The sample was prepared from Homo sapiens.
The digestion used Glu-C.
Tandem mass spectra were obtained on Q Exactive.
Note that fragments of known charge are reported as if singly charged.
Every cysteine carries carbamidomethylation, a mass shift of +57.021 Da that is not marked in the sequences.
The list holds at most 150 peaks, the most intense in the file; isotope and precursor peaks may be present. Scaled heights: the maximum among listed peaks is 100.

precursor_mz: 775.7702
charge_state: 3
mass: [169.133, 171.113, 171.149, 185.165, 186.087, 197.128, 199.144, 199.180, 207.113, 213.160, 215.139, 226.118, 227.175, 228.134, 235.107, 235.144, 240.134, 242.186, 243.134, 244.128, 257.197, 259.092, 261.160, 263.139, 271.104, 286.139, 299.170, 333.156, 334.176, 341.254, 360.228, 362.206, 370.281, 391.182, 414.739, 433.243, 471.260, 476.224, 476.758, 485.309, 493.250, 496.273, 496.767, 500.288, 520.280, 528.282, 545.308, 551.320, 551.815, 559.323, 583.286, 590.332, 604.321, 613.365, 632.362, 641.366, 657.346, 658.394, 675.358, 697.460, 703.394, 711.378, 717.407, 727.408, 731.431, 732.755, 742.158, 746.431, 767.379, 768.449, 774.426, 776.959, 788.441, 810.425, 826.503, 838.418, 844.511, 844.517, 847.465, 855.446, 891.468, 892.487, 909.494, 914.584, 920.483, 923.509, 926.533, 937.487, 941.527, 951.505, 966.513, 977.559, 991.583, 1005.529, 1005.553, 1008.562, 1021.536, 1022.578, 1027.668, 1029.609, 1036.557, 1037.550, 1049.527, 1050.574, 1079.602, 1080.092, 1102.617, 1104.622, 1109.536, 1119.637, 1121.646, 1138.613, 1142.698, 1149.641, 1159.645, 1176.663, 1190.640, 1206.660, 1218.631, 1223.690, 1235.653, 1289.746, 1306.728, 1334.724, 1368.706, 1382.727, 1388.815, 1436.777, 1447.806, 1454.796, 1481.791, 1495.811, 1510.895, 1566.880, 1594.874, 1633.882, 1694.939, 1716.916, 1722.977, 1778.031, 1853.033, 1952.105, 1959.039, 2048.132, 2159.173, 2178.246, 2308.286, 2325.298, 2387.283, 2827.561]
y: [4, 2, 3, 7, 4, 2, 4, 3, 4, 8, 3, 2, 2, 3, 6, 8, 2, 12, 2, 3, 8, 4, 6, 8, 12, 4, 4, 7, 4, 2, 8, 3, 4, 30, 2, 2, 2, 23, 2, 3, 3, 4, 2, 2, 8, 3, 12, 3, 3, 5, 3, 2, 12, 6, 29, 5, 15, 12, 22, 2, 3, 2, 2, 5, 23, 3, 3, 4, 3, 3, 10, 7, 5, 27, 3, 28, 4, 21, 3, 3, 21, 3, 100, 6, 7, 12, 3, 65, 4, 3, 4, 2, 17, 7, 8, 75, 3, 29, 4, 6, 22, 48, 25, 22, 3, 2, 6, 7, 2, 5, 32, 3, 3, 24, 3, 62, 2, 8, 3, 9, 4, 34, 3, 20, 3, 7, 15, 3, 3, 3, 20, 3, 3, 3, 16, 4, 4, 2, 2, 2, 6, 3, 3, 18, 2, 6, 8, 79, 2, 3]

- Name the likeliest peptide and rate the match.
  RGFDKAYVVLGQFLVLKKDE [near certain]

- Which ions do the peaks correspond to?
  a8 909.494 | precursor 2325.298 | a9 1008.562 | b8 937.487 | y10 1176.663 | y11 1289.746 | a10 1121.646 | y3 391.182 | y5 632.362 | b7 838.418 | a7 810.425 | b10 1149.641 | y6 731.431 | b4 476.224 | b6 675.358 | b9 1036.557 | b13 1481.791 | b12 1334.724 | y8 991.583 | b14 1594.874 | y12 1388.815 | b6-H2O 657.346 | b5 604.321 | b11 1206.660 | internal FLV 360.228 | internal GQF 333.156 | b19 2178.246 | y9-NH3 1102.617 | y9 1119.637 | internal LGQ 299.170 | internal LKK 370.281 | internal AYV 334.176 | y7 844.511 | y10-NH3 1159.645 | y9-NH3^2 551.815 | a14 1566.880 | y7-H2O 826.503 | a12 1306.728 | internal LKKD 485.309 | y9-H2O^2 551.320 | internal YVV 362.206 | internal AYVV 433.243 | internal VLK 341.254

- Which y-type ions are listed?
  y3, y5, y6, y7, y8, y9, y10, y11 and y12.

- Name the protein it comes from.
  Barrier-to-autointegration factor (BANF1, O75531), residues 37 to 56.

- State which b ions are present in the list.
  b4, b5, b6, b7, b8, b9, b10, b11, b12, b13, b14 and b19.